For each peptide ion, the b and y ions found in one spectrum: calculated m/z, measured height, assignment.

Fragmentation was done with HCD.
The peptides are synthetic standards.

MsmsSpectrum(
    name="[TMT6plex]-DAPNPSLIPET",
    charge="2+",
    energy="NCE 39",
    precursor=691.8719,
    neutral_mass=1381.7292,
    mzs=[1038.547,1037.583,924.499,811.415,724.383,627.330,513.287,459.245,416.234,346.161,345.197,249.108,120.066],
    intensities=[7,17,46,52,11,100,13,4,58,66,67,9,13],
    label=["y10+","b8+","b7+","b6+","b5+","b4+","b3+","y4+","b2+","y3+","b1+","y2+","y1+"]
)

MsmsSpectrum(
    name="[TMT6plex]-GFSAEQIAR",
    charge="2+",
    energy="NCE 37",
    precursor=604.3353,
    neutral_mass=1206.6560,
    mzs=[962.514,921.479,849.430,774.410,721.372,687.378,616.341,592.329,521.292,487.299,434.260,359.240,287.192,246.156,175.119],
    intensities=[21,13,100,20,85,8,5,56,24,34,15,6,20,11,81],
    label=["b7+","y8+","b6+","y7+","b5+","y6+","y5+","b4+","b3+","y4+","b2+","y3+","b1+","y2+","y1+"]
)

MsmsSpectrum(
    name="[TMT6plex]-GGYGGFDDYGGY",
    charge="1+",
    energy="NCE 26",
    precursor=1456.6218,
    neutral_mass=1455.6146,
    mzs=[1275.548,1218.526,1170.438,1161.505,1113.416,998.442,950.353,883.415,768.388,621.319,564.298,507.276,344.213,287.192],
    intensities=[17,17,3,29,1,100,2,53,11,6,7,12,3,3],
    label=["b11+","b10+","y11+","b9+","y10+","b8+","y9+","b7+","b6+","b5+","b4+","b3+","b2+","b1+"]
)

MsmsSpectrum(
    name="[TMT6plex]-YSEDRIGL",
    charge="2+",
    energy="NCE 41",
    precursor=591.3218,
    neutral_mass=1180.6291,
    mzs=[789.410,724.335,702.378,609.308,573.336,525.775,497.264,480.266,458.309,440.722,393.234,302.207,189.123,132.102],
    intensities=[39,100,7,61,42,3,2,36,74,37,32,4,20,15],
    label=["y7+","b4+","y6+","b3+","y5+","b7++","b6++","b2+","y4+","b5++","b1+","y3+","y2+","y1+"]
)

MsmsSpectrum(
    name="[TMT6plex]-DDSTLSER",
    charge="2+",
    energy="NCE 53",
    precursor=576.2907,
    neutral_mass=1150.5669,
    mzs=[807.384,692.357,648.304,547.256,504.278,460.224,391.194,345.197,304.162,175.119],
    intensities=[3,5,17,41,3,81,6,34,7,100],
    label=["y7+","y6+","b4+","b3+","y4+","b2+","y3+","b1+","y2+","y1+"]
)

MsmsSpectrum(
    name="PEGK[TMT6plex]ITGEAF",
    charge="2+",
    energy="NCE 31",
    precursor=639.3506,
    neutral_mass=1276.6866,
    mzs=[1180.641,1112.615,1051.599,1041.578,912.535,855.514,754.466,641.382,637.319,590.824,556.811,526.303,524.235,521.293,456.771,428.260,423.187,377.737,366.166,284.124,237.123,227.103,166.086],
    intensities=[9,4,27,13,7,18,47,51,4,4,100,2,11,94,22,34,2,48,3,9,30,38,23],
    label=["y9+","b9+","y8+","b8+","b7+","b6+","b5+","b4+","y6+","y9++","b9++","y8++","y5+","b8++","b7++","b6++","y4+","b5++","y3+","b3+","y2+","b2+","y1+"]
)

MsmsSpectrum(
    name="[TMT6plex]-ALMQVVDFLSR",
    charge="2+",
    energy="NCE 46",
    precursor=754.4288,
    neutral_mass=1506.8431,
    mzs=[1207.650,1094.566,986.554,963.526,871.527,835.467,772.459,736.399,673.390,637.330,545.332,522.303,414.291,375.235,301.207,262.151,175.119],
    intensities=[3,4,21,3,5,4,25,5,81,7,62,100,77,10,96,18,66],
    label=["y10+","y9+","b7+","y8+","b6+","y7+","b5+","y6+","b4+","y5+","b3+","y4+","b2+","y3+","b1+","y2+","y1+"]
)

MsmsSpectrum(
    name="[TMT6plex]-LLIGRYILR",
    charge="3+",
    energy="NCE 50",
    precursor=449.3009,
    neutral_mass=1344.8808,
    mzs=[626.444,569.422,564.350,456.338,401.287,391.776,343.254,288.203,175.119],
    intensities=[7,8,10,49,9,15,100,13,73],
    label=["b4+","b3+","y4+","b2+","y3+","b5++","b1+","y2+","y1+"]
)

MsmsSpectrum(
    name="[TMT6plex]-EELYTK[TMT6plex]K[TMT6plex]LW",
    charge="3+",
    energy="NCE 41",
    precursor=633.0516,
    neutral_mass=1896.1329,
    mzs=[1296.808,1222.708,1133.745,1032.697,865.450,769.971,764.403,705.450,675.439,648.908,611.858,601.339,567.376,516.852,488.255,359.213,318.181,205.097],
    intensities=[6,3,6,3,23,36,47,19,33,16,20,66,11,6,100,59,2,6],
    label=["y6+","b6+","y5+","y4+","b5+","y8++","b4+","y7++","y3+","y6++","b6++","b3+","y5++","y4++","b2+","b1+","y2+","y1+"]
)

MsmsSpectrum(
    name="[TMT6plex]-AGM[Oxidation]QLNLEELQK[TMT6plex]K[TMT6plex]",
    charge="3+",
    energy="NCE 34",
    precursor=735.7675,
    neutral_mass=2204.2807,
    mzs=[1345.846,1232.761,1231.619,1103.719,973.534,953.048,915.513,861.592,860.450,851.019,786.990,746.407,733.534,730.448,673.426,633.323,616.884,552.363,505.264,487.842,431.300,376.276,367.270,358.229,301.207],
    intensities=[7,20,7,13,7,7,13,27,20,27,27,13,47,100,33,33,33,93,20,100,33,100,27,27,67],
    label=["y7+","y6+","b9+","y5+","b7+","y12++","b12++","y3+","b6+","y10++","y9++","b5+","y2+","y8++","y7++","b4+","y6++","y5++","b3+","y4++","y3++","y1+","y2++","b2+","b1+"]
)

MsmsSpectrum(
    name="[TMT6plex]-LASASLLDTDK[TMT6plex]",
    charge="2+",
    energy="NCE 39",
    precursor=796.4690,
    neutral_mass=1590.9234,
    mzs=[1249.684,1216.662,1178.647,1101.635,1091.615,1020.577,1000.588,933.545,885.561,820.461,772.477,707.377,659.393,592.350,572.361,501.323,491.303,414.291,376.276,343.254],
    intensities=[11,10,8,2,5,9,21,6,10,13,17,17,29,45,21,29,11,37,100,57],
    label=["y10+","b10+","y9+","b9+","y8+","y7+","b8+","y6+","b7+","y5+","b6+","y4+","b5+","y3+","b4+","b3+","y2+","b2+","y1+","b1+"]
)